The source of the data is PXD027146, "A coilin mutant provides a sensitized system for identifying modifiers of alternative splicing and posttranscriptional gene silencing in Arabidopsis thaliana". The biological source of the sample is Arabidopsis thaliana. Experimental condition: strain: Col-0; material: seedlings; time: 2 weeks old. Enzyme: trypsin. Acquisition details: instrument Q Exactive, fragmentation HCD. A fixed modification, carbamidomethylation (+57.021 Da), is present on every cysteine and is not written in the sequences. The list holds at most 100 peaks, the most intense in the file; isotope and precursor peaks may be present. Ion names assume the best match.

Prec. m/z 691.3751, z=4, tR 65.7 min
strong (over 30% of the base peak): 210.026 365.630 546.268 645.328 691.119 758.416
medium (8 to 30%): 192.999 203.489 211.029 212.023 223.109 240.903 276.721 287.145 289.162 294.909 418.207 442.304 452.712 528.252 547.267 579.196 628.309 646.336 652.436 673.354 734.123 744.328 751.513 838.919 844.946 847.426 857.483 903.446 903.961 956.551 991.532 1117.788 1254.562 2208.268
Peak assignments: y2 = 289.16; y3 = 418.21; y4 = 546.27; y5 = 645.33; y6 = 758.42; y7 = 857.48; y8 = 956.55; b2 = 287.15; b12 = 1254.56; b16²⁺ = 847.43; b17²⁺ = 903.96; y4-H2O = 528.25; y5-NH3 = 628.31; b16-NH3²⁺ = 838.92; internal KTIV = 442.30; internal PIKTIV = 652.44; y4 isotope = 547.27; y5 isotope = 646.34
Top candidate: [+42.0106]-MIETTKGGSGSYPIKTIVVLVQENR (fairly high, 90%)
Modified residues: acetylation on the N-terminus
Monoisotopic mass: 2761.4684 Da
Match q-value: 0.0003